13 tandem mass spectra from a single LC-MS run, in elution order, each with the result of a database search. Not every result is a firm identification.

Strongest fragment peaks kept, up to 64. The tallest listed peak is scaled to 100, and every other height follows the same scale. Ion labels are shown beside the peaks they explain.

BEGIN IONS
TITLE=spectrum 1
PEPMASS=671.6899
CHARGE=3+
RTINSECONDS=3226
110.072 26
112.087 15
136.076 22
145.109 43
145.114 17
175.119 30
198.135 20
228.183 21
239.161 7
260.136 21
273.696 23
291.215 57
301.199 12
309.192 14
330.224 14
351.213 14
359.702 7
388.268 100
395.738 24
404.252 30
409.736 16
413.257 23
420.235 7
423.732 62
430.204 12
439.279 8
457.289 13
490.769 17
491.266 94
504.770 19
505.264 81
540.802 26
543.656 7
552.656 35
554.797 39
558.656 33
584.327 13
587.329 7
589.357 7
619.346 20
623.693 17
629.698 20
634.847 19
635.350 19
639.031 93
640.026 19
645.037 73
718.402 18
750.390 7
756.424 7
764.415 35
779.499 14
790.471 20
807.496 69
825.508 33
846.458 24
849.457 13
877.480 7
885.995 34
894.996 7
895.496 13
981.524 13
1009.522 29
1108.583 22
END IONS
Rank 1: not identified
Precursor neutral mass: 2012.048 Da

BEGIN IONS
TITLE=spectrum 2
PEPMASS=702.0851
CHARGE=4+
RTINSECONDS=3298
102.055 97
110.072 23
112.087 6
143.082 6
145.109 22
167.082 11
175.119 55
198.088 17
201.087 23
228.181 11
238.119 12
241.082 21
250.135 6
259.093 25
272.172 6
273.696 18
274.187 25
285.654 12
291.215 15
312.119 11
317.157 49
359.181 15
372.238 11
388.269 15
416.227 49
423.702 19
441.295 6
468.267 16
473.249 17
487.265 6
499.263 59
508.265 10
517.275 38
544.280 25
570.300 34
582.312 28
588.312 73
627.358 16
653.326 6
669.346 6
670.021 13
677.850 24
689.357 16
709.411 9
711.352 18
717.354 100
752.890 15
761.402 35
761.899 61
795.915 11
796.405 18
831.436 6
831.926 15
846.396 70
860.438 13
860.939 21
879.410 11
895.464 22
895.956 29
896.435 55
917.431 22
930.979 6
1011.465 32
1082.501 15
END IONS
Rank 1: unassigned
Precursor neutral mass: 2804.311 Da

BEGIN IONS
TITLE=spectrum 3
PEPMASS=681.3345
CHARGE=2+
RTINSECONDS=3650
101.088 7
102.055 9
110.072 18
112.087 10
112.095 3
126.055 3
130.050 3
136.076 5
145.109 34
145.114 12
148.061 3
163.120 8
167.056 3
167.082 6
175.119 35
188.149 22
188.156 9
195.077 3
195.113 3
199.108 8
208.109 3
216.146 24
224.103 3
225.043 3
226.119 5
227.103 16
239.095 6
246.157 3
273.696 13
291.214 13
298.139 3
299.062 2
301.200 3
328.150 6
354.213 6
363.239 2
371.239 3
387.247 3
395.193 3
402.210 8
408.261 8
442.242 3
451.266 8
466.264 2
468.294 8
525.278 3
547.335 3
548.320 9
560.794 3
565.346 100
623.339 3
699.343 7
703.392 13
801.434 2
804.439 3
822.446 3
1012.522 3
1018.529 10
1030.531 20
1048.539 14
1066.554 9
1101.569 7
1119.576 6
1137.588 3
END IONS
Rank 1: unassigned
Precursor neutral mass: 1360.654 Da

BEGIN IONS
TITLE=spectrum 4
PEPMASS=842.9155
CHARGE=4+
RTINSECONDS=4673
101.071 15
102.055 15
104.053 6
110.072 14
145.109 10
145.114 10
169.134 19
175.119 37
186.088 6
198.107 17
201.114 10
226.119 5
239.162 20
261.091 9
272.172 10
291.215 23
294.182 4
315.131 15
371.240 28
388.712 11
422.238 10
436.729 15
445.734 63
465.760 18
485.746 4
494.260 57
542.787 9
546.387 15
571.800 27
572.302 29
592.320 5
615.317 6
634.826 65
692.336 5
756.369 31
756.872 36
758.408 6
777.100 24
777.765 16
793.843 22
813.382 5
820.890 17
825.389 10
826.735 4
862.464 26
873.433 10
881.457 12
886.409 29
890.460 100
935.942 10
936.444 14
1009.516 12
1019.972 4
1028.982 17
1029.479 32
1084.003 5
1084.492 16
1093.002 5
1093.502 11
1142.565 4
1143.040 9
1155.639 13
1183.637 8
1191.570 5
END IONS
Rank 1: unassigned
Precursor neutral mass: 3367.633 Da

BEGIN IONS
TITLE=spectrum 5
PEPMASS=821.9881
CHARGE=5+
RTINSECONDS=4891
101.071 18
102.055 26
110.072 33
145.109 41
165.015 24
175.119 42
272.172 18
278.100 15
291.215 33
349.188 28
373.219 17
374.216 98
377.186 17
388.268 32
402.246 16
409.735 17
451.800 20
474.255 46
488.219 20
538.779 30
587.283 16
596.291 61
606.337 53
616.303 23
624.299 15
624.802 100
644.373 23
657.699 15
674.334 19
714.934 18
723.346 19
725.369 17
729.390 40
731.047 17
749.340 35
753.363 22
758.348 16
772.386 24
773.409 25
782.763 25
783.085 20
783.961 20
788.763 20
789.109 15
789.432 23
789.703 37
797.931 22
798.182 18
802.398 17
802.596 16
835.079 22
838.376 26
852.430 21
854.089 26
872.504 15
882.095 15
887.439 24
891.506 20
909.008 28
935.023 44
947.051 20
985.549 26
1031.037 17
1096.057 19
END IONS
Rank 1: no peptide assigned
Precursor neutral mass: 4104.904 Da

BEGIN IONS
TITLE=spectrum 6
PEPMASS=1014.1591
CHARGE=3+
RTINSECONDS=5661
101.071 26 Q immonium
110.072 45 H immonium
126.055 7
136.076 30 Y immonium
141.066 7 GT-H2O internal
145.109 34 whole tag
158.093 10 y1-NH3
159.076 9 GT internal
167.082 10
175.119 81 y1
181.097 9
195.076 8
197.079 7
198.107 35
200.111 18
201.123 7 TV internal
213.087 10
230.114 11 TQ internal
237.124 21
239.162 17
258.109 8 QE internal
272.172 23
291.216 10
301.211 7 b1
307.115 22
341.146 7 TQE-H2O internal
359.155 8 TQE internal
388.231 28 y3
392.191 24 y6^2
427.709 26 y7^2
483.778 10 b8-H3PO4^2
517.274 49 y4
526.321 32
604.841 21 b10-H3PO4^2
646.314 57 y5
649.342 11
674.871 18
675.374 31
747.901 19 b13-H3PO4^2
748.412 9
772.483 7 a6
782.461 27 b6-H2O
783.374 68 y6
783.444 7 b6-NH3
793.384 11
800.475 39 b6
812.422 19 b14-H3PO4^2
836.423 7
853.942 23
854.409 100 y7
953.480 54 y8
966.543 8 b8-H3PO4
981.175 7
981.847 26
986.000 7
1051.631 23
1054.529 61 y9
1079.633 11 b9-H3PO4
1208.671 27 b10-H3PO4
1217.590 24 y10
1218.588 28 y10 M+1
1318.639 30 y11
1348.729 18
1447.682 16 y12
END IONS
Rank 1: [iTRAQ4plex]-RPLTTSPS[Phospho]LEGTQETYTVAHEENVR isolated at M+1
Confidence in the match: probable, 90%
Formula: C123[13C]3H204N36[15N]O48P | Precursor neutral mass: 3039.455 Da (M+1 peak) | Order not fixed by the main ion series: P2-S6, P7-Q13, N23-V24

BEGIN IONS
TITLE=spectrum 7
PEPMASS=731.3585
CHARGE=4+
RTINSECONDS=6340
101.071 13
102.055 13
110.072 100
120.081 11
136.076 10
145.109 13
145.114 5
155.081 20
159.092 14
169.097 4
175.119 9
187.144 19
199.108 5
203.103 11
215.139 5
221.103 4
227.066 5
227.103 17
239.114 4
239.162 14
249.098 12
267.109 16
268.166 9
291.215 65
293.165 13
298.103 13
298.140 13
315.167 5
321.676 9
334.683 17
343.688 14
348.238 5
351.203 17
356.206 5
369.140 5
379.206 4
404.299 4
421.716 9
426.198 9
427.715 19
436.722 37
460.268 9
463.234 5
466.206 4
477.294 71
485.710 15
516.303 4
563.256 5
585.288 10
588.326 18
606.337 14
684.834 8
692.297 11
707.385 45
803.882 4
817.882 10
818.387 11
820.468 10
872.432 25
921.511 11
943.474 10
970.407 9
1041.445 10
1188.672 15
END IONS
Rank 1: unknown
Precursor neutral mass: 2921.405 Da

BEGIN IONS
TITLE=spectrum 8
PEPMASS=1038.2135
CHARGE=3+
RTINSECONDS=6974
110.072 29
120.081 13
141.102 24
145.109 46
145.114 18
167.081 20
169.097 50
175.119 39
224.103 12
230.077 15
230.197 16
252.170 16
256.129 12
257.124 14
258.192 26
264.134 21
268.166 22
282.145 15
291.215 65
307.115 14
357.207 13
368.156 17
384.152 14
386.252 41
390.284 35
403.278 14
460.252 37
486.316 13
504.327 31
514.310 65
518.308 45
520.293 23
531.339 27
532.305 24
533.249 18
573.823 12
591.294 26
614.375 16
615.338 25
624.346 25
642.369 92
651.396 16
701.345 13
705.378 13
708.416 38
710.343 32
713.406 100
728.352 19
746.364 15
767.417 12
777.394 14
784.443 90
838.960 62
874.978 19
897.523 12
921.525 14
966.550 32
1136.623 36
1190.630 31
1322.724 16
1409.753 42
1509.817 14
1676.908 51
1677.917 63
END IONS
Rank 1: no peptide assigned
Precursor neutral mass: 3111.619 Da

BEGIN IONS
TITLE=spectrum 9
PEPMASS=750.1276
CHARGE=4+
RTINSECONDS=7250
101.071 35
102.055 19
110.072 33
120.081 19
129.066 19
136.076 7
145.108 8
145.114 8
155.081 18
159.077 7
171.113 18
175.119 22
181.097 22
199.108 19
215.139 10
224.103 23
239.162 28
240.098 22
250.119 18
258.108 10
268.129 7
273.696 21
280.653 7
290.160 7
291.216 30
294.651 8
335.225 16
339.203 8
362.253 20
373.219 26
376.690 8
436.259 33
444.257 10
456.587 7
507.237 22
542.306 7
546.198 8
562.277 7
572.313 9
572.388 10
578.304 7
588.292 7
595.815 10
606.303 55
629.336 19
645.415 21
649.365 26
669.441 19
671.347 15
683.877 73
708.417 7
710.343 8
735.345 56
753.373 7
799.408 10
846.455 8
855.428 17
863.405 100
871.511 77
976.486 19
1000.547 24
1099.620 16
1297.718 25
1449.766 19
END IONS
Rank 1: unknown
Precursor neutral mass: 2996.481 Da

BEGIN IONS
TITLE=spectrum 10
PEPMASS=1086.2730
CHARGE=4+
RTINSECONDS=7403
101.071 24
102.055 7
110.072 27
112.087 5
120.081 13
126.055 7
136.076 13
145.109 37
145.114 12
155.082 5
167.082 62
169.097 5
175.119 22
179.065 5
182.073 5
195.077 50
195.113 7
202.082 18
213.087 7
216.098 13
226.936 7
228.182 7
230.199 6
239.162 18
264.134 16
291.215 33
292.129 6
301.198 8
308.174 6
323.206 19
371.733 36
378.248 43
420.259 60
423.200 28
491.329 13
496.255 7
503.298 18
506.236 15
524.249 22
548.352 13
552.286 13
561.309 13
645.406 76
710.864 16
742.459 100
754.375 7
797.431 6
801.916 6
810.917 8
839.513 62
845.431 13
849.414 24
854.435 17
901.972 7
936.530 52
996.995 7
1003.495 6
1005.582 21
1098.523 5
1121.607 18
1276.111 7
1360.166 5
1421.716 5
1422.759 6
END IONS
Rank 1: unknown
Precursor neutral mass: 4341.063 Da

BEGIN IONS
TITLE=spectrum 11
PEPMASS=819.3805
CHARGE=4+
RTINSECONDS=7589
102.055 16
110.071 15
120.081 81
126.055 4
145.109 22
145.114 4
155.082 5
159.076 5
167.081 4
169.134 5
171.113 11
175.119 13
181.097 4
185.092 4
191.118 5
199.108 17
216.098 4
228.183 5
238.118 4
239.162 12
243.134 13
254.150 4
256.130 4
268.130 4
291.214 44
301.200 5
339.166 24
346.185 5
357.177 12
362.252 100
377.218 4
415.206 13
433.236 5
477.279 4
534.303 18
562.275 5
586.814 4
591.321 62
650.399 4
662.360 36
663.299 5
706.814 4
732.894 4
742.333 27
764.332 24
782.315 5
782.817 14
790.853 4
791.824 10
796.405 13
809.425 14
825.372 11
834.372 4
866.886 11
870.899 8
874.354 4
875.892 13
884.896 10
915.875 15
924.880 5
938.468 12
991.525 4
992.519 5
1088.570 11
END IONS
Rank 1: not identified
Precursor neutral mass: 3273.493 Da

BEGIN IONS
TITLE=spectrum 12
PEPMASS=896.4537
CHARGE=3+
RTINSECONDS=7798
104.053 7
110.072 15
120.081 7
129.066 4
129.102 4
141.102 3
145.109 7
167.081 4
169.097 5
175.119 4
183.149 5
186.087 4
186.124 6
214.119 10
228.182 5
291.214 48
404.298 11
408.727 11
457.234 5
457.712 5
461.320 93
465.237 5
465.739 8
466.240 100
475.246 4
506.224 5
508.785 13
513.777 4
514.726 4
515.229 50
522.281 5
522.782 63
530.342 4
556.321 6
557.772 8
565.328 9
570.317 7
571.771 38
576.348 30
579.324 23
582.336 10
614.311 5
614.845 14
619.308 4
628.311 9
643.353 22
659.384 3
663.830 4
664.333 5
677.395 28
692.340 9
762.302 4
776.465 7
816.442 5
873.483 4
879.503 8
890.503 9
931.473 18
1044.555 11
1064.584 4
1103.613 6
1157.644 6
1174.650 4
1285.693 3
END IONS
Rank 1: unidentified
Precursor neutral mass: 2686.339 Da

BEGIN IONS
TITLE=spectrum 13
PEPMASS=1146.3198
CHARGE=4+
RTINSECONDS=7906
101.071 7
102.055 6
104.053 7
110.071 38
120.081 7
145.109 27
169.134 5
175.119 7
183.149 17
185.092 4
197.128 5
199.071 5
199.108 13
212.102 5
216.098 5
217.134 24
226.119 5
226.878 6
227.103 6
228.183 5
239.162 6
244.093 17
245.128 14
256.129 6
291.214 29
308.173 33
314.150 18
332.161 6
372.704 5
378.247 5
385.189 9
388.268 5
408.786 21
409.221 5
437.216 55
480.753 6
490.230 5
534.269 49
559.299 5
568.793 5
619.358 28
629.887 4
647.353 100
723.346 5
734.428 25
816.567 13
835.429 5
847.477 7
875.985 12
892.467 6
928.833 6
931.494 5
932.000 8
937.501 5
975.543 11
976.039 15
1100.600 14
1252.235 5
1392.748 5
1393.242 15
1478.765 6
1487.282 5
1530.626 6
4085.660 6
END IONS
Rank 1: no reliable match
Precursor neutral mass: 4581.250 Da

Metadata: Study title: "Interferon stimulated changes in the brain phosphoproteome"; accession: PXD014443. The sample was taken from Mus musculus. The study asks how type I interferon (IFN-α) changes protein phosphorylation in the brain. Primary mouse microglia and astrocytes were treated with IFN-α for 0, 5, 15 and 30 min, and cerebella of transgenic GIFN39 mice with brain-targeted IFN-α production were compared with wild-type mice. Conditions were multiplexed with isobaric labels, and peptides were split into phospho-enriched and non-phosphorylated populations with HILIC fractionation. For digestion, trypsin was used. The instrument in this experiment was Q Exactive.